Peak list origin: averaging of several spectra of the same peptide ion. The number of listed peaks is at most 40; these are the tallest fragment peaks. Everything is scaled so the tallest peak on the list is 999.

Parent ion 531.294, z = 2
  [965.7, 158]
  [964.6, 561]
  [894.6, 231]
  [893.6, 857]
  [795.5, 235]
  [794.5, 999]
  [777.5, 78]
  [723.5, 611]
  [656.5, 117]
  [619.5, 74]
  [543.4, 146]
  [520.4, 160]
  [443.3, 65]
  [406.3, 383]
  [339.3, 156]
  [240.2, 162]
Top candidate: PAVAGFLMQK
Est. probability: 0.99
Theoretical neutral mass: 1060.5739 Da
Bond coverage: 6 of 9
Matched peaks: y3 (406.3); y6 (723.5); y7 (794.5); y8 (893.6); y9 (964.6); b4 (339.3); b6 (543.4); b7 (656.5); y7-NH3 (777.5); a3 (240.2); y7 13C (795.5); y8 13C (894.6); y9 13C (965.7)

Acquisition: Sample organism: Zea mays. Fragmentation was done with HCD. Low-resolution MS/MS; allow 0.5 m/z on fragment masses.